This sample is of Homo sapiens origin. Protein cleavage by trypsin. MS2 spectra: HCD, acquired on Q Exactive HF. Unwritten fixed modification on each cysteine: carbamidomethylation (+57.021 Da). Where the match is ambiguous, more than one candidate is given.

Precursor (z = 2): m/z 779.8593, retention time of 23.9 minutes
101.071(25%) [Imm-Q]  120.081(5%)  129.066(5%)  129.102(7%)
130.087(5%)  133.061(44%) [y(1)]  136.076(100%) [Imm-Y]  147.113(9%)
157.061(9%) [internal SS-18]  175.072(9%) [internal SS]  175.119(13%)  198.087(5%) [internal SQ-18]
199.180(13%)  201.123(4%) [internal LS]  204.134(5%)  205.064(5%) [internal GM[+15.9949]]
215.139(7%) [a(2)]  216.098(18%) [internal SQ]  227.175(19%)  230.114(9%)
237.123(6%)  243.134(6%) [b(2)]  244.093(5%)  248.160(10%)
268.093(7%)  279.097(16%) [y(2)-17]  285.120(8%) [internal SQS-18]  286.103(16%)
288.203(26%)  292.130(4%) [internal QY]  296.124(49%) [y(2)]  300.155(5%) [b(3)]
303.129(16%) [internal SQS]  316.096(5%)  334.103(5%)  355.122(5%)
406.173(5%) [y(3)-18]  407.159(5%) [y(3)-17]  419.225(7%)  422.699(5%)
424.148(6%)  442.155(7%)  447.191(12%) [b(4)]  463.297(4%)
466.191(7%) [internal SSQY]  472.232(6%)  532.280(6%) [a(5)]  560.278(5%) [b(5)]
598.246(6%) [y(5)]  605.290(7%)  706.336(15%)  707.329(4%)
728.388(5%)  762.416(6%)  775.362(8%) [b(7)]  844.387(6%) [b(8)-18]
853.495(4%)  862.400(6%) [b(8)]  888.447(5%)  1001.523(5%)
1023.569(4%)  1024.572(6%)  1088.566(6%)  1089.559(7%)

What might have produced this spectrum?
LEGM[+15.9949]LSQSVSSQYN
Estimated confidence: confident

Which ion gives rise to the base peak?
The annotation at m/z 136.076 is Imm-Y, which stands for the immonium ion of tyrosine.

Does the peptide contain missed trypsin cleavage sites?
None present.